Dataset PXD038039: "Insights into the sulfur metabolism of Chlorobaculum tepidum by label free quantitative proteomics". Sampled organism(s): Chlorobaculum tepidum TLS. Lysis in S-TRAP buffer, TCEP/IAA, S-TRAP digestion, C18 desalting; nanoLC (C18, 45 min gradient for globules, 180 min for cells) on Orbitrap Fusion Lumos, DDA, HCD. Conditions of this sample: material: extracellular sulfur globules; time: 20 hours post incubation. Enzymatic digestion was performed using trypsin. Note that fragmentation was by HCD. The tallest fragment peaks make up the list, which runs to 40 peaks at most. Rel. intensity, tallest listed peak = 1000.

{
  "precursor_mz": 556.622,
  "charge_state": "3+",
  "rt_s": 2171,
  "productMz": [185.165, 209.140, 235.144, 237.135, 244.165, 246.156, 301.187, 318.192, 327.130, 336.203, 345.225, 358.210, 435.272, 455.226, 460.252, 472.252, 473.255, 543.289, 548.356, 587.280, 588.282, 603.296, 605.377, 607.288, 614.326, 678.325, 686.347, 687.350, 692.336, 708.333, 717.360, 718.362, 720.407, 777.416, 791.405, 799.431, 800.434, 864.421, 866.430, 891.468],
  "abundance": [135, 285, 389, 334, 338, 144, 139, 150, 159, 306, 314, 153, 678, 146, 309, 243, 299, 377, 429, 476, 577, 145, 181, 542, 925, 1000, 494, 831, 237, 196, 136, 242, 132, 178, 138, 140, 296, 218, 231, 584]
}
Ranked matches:
* HVVVIGDGNVAM[+15.9949]DVAR, 90%
* HVVVIGDGNVSMDVAR, 5%
Elemental formula: C70H118N22O23S; Calculated monoisotopic mass: 1666.8461 Da; Share of listed intensity explained: 51%; Measured neutral mass: 1666.844 Da; Order not shown by the fragments: H1-V2, G8-N9, A15-R16
Interpreted peaks under the best match:
y2+: 246.16
y3+: 345.23
y4+: 460.25
y5+: 607.29
y6+: 678.33
b2+: 237.14
b3+: 336.20
b4+: 435.27
b5+: 548.36
b6+: 605.38
b7+: 720.41
b9+: 891.47
y5-CH4SO+: 543.29
y6-CH4SO+: 614.33
b3-H2O+: 318.19
a2+: 209.14